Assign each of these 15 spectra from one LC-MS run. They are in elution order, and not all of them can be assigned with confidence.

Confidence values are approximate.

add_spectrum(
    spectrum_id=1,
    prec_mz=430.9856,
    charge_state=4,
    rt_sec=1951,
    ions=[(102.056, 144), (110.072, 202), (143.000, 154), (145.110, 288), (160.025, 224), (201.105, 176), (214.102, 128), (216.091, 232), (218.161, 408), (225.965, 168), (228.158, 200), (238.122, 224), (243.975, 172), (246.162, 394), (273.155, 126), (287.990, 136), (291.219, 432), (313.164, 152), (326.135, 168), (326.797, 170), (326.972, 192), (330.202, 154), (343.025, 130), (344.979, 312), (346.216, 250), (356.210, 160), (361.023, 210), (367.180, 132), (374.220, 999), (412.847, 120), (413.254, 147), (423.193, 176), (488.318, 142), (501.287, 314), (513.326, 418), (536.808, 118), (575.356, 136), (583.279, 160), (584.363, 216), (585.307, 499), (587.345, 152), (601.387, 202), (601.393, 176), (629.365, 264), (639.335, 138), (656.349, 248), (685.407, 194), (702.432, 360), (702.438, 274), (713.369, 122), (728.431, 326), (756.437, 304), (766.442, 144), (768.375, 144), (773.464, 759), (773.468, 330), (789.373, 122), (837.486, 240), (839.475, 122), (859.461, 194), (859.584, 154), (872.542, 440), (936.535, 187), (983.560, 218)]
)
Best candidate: (itraq4)-TQPNAEVATAM(ox)RK(itraq4)
ID confidence: confident
Lower-ranked matches: none
Molecular formula: C66[13C]6H125N21[15N]2O23S
Bonds covered: 8 of 12
Assigned peaks: 102.056 (imm E); 145.110 (whole tag); 218.161 (a1); 246.162 (b1); 291.219 (y1); 346.216 (a2); 356.210 (b2-H2O); 374.220 (b2); 585.307 (b4); 601.393 (y4-CH4SO); 639.335 (b5-NH3); 656.349 (b5); 766.442 (y5); 768.375 (b6-NH3); 837.486 (y6); 936.535 (y7)

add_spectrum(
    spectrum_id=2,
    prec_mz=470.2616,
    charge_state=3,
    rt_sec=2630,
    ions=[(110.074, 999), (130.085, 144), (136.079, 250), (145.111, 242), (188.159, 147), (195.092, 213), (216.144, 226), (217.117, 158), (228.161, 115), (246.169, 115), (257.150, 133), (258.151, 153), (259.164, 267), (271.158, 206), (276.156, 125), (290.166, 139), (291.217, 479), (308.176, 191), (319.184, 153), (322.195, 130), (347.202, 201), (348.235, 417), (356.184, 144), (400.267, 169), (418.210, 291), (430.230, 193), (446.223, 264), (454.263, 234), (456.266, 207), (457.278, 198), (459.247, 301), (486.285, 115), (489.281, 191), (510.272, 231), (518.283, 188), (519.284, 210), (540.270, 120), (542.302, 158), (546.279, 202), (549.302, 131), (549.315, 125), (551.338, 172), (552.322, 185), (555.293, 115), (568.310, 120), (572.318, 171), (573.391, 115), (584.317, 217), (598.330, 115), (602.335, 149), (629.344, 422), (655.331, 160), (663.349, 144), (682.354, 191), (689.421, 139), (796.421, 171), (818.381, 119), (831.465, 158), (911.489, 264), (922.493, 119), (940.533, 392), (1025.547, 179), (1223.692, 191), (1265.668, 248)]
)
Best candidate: no reliable match

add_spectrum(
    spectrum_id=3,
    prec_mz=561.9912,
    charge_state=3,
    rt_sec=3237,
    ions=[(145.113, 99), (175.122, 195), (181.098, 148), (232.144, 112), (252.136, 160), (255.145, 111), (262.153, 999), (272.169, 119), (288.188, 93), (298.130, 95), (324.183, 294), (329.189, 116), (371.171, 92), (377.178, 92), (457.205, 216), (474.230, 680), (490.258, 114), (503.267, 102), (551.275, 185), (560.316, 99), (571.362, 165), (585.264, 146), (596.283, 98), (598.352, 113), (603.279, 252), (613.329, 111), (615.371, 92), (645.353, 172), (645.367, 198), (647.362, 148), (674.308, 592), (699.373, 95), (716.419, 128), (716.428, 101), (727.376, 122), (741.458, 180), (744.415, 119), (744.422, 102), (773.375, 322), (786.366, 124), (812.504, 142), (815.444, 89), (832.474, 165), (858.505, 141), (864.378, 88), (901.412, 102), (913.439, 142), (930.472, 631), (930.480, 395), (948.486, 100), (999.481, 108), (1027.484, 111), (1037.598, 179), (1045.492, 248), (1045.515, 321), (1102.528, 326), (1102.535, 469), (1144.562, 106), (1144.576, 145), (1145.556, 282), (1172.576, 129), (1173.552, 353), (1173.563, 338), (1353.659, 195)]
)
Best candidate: (itraq4)-DK(itraq4)DPQAGLVVTPR
ID confidence: probable
Lower-ranked matches: none
Molecular formula: C68[13C]6H126N20[15N]2O22
Bonds covered: 7 of 12
Assigned peaks: 175.122 (y1); 232.144 (a1); 255.145 (y2-NH3); 272.169 (y2); 324.183 (b3(2+)); 571.362 (y5); 647.362 (b3); 716.419 (a4); 727.376 (b4-NH3); 741.458 (y7); 744.415 (b4); 812.504 (y8); 1037.598 (y10)

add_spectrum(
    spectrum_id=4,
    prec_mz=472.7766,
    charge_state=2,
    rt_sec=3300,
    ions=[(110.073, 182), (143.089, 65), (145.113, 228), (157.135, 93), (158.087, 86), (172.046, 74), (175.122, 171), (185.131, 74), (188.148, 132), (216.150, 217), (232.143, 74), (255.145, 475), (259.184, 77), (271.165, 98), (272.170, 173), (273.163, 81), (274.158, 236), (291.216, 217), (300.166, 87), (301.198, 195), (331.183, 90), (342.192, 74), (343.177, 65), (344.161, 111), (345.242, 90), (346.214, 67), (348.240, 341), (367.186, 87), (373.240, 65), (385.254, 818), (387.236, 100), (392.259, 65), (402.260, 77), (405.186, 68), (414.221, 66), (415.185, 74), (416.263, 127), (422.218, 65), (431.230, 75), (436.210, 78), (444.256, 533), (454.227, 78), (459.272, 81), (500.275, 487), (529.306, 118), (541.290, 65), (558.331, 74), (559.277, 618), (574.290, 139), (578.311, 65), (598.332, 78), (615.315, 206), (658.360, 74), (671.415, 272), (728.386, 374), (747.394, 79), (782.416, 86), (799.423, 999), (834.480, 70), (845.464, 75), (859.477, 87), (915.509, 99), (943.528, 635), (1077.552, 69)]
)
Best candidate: (itraq4)-ELAAALGR
ID confidence: likely
Lower-ranked matches: none
Assigned peaks: 175.122 (y1); 232.143 (y2); 387.236 (b2); 416.263 (y4); 529.306 (b4); 558.331 (y6); 671.415 (y7)

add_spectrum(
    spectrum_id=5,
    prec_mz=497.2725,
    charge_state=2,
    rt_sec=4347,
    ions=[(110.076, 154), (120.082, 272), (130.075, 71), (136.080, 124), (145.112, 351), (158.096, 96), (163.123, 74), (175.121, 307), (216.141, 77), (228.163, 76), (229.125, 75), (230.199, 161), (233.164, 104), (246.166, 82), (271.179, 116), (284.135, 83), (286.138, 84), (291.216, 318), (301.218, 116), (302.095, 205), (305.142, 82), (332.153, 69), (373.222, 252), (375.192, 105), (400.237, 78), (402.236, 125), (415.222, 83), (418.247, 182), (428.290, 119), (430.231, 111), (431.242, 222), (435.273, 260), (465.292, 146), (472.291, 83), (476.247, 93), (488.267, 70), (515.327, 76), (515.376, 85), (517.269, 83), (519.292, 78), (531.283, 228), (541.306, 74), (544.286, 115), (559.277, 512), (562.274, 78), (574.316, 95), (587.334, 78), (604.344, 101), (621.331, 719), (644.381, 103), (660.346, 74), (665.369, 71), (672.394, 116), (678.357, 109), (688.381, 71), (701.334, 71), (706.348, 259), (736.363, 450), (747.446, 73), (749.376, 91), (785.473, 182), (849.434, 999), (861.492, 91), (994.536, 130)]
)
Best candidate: (itraq4)-LDGEFLR
ID confidence: possible
Lower-ranked matches: (itraq4)-LDADFLR [unlikely]
More than one sequence is compatible with the scan.
Assigned peaks for the first candidate: 120.082 (imm F); 175.121 (y1); 230.199 (a1); 271.179 (y2-NH3); 373.222 (b2); 418.247 (y3-NH3); 435.273 (y3); 488.267 (precursor-H2O(2+)); 559.277 (b4); 621.331 (y5); 678.357 (a5); 706.348 (b5); 736.363 (y6)

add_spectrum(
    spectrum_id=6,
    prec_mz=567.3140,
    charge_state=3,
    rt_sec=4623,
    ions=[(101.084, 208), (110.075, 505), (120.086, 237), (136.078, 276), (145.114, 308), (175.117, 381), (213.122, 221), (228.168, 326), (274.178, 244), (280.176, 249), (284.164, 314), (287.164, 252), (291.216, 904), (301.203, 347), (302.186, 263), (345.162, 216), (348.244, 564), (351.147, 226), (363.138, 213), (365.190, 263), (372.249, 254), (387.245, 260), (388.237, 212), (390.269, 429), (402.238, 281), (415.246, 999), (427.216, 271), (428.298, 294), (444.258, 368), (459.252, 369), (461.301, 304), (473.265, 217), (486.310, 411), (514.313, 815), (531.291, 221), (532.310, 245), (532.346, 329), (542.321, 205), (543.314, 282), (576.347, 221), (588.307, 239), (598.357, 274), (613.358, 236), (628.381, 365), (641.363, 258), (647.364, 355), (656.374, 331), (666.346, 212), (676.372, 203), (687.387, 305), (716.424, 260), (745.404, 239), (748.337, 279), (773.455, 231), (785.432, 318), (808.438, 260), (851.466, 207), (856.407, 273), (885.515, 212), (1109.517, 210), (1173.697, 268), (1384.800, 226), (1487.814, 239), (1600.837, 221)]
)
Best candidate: (itraq4)-TVNMPLVAAQEARR
ID confidence: possible
Lower-ranked matches: none
Assigned peaks: 175.117 (y1); 531.291 (y4)

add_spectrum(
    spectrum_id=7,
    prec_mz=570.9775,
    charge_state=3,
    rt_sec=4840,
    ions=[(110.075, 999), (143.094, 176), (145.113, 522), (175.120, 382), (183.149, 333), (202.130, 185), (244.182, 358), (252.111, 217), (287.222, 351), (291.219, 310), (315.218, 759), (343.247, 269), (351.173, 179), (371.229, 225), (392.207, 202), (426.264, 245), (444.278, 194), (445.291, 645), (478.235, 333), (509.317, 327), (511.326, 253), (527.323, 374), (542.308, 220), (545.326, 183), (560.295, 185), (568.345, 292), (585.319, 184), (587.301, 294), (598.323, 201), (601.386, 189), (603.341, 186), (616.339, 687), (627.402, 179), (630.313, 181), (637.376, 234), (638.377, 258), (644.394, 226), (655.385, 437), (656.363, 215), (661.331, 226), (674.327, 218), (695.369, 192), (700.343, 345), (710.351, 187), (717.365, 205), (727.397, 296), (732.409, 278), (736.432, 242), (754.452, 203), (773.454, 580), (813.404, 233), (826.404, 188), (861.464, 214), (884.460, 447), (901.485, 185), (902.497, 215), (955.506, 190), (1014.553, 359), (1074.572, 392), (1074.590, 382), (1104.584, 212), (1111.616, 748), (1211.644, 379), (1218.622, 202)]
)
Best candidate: no peptide assigned

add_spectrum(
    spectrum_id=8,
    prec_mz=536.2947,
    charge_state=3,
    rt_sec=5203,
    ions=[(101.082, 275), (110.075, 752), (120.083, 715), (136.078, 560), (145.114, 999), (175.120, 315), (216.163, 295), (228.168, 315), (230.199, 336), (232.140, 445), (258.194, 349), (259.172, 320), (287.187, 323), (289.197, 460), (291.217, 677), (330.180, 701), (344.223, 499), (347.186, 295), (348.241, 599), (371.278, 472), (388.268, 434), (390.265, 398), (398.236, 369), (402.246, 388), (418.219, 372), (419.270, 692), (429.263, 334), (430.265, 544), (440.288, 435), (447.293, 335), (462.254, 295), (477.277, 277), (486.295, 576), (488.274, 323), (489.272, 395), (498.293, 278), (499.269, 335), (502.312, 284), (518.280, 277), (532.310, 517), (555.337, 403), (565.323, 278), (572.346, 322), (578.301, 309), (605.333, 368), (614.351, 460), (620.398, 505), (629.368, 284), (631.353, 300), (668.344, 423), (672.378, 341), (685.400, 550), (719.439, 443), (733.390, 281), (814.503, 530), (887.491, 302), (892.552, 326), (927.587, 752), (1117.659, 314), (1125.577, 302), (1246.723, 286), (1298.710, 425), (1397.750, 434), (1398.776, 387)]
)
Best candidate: no reliable match

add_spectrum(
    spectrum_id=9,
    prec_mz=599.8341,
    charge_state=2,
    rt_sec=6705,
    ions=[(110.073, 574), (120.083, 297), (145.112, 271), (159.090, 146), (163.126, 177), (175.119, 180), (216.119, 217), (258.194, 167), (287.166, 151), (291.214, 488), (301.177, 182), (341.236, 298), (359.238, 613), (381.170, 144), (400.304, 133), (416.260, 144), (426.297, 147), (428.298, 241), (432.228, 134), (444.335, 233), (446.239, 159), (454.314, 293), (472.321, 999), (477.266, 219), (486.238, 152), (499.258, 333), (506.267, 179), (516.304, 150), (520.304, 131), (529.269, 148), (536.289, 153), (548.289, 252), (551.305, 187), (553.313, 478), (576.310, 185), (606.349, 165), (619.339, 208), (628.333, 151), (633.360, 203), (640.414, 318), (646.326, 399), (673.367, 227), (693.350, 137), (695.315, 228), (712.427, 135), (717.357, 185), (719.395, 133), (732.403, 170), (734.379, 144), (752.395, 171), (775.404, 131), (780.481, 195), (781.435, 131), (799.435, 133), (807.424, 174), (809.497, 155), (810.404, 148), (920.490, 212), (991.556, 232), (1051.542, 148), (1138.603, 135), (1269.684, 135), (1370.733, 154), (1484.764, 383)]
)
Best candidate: none found

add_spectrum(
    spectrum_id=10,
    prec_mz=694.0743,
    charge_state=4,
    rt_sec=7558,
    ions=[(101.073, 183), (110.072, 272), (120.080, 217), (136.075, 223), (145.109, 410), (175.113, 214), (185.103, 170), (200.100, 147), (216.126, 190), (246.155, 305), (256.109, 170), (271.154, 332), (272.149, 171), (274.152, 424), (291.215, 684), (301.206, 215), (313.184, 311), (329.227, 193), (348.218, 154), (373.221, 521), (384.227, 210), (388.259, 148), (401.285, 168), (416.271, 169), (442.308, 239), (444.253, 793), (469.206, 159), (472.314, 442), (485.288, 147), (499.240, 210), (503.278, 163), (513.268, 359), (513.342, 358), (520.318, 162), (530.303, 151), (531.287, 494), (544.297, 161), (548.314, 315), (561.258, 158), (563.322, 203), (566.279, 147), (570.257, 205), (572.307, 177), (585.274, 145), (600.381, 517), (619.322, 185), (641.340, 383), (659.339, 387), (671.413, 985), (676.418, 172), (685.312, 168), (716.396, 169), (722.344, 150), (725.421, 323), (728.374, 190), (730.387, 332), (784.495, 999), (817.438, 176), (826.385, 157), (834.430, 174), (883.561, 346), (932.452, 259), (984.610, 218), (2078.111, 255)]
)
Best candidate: not identified

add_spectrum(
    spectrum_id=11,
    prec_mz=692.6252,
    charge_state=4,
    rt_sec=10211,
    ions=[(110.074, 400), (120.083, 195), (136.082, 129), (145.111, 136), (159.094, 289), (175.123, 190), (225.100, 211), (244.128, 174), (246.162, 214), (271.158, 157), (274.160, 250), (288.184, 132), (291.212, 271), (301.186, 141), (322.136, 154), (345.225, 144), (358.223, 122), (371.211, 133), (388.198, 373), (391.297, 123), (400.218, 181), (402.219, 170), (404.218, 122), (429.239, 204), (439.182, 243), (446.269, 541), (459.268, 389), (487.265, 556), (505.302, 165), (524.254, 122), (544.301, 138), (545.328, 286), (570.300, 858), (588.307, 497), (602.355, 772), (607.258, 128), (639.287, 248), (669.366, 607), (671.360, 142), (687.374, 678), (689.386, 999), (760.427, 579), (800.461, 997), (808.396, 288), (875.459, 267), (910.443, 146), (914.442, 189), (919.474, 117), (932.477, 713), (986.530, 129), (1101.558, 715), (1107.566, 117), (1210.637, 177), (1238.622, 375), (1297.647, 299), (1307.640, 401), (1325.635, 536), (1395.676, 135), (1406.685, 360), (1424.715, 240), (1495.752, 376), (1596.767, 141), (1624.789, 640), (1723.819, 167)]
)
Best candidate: not identified

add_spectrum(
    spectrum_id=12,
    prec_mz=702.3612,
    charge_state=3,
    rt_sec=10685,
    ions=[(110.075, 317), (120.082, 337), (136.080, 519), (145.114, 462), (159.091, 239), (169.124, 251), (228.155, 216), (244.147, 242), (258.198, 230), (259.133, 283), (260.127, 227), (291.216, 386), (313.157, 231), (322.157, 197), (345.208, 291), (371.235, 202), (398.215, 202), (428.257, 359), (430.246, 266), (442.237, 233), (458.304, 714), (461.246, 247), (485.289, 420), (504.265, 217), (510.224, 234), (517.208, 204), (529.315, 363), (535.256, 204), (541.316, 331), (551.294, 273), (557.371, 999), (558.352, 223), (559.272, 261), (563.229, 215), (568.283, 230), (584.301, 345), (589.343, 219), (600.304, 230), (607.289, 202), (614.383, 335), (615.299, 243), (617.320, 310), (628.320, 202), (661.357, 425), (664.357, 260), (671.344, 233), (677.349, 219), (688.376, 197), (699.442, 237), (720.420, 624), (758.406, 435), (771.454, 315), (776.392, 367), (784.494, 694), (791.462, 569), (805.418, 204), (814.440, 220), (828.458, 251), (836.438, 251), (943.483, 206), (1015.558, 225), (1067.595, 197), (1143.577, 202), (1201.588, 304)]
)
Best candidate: not identified

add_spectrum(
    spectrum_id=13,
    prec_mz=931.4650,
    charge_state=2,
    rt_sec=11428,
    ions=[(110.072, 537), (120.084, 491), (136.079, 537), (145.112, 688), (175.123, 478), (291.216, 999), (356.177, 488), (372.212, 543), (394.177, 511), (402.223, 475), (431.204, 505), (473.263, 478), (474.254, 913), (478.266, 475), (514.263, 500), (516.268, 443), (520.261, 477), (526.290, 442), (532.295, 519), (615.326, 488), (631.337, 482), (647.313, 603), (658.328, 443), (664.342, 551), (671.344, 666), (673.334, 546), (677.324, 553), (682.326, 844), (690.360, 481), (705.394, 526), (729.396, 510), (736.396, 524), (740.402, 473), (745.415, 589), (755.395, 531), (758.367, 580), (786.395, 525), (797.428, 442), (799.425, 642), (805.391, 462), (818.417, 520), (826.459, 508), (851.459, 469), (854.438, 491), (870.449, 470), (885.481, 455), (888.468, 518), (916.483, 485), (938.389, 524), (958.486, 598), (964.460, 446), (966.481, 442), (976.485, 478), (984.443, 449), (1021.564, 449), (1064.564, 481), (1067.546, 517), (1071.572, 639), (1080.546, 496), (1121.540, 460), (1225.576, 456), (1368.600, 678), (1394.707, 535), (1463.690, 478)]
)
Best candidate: (itraq4)-TYVYDEEIEIGDK(itraq4)
ID confidence: unlikely
Lower-ranked matches: none
Assigned peaks: 136.079 (imm Y); 145.112 (whole tag); 291.216 (y1); 474.254 (y7(2+)); 671.344 (b4); 705.394 (y5); 786.395 (b5)

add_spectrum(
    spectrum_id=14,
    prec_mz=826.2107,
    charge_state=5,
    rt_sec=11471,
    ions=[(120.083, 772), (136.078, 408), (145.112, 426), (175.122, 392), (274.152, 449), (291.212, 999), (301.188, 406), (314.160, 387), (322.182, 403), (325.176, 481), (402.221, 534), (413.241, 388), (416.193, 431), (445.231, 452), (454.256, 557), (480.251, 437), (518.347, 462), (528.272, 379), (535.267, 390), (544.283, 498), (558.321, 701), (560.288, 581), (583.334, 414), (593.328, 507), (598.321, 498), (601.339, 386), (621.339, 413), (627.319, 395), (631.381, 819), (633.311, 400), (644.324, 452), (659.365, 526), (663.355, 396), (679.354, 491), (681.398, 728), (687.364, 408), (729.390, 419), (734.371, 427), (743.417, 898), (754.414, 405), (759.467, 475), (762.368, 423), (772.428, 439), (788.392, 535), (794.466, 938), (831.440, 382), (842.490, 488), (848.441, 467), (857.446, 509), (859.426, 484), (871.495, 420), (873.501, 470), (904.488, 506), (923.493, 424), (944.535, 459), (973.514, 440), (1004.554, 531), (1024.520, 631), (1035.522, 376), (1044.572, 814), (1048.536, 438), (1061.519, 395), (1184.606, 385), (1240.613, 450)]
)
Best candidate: no reliable match

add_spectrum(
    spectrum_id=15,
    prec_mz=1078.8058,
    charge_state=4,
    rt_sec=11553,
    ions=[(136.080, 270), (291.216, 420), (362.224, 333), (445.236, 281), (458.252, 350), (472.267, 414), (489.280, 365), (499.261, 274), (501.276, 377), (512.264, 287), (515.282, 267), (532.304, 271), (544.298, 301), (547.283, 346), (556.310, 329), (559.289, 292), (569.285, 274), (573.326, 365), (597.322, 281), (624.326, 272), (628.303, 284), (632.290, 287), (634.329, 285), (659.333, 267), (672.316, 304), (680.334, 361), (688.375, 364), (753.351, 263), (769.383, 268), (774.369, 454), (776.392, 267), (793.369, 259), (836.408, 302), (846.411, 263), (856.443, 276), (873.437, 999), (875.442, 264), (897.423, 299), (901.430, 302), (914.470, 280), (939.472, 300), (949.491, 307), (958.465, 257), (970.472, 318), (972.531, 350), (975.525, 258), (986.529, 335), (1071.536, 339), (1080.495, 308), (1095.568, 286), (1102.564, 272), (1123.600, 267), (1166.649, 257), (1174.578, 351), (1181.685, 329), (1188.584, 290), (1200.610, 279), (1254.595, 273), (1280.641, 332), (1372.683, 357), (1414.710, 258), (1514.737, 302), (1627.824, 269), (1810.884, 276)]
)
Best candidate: no reliable match

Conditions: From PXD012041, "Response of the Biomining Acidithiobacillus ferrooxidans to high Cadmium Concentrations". Material from Acidithiobacillus ferrooxidans ATCC 53993 was analysed. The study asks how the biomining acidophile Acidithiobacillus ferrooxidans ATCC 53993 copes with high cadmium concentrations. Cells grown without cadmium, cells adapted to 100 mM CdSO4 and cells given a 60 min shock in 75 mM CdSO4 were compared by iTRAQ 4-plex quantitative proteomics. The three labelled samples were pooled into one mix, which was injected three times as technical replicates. Sample details: strain: ATCC 53993; material: cells; itraq mix: control (114), adapted to 100 mM CdSO4 (115), 60 min shock in 75 mM CdSO4 (116). Proteolysis was carried out with trypsin. Which instrument? TripleTOF 5600.